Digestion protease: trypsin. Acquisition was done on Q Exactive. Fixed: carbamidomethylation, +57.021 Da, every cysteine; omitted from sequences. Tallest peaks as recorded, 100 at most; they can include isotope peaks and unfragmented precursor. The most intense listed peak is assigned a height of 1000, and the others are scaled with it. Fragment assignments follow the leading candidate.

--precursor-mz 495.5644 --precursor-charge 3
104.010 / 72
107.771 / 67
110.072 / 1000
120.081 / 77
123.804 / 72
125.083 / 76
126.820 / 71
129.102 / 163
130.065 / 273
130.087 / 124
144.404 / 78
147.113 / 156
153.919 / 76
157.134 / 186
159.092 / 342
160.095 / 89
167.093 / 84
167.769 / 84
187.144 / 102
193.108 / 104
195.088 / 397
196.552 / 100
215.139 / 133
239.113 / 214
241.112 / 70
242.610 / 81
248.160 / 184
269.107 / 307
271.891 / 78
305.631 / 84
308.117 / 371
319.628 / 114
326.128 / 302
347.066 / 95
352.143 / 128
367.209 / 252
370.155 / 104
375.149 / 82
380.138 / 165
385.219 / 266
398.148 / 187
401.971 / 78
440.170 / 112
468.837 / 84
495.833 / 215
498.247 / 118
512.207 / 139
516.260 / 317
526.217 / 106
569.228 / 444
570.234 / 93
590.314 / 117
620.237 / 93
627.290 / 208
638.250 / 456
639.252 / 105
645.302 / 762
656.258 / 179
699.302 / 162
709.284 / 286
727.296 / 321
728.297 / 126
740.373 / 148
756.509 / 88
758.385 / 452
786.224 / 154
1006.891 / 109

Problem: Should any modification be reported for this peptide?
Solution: No, none to report.

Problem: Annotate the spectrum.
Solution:
- 147.11: y1
- 248.16: y2
- 385.22: y3
- 516.26: y4
- 645.30: y5
- 758.39: y6
- 195.09: b2
- 326.13: b3
- 512.21: b4
- 569.23: b5
- 656.26: b6
- 727.30: b7
- 129.10: y1-H2O
- 130.09: y1-NH3
- 367.21: y3-H2O
- 498.25: y4-H2O
- 627.29: y5-H2O
- 740.37: y6-H2O
- 308.12: b3-H2O
- 638.25: b6-H2O
- 319.63: b6-H2O^2
- 709.28: b7-H2O
- 167.09: a2
- 699.30: a7
- 239.11: internal HT
- 241.11: internal MH-CO
- 269.11: internal MH
- 352.14: internal MHT-H2O
- 370.16: internal MHT
- 375.15: internal GMW
- 380.14: internal EMH-H2O
- 398.15: internal EMH
- 110.07: imm(H)
- 159.09: imm(W)
- 160.10: imm(W) iso1
- 570.23: b5 iso1
- 639.25: b6-H2O iso1
- 728.30: b7 iso1

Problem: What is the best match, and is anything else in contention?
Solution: HGMWGSALEMHTK
Confidence: high

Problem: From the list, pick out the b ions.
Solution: b2, b3, b4, b5, b6 and b7.

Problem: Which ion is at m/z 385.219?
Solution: m/z 385.219 is labelled y3, which refers to the last 3 residues (HTK), charge 1+.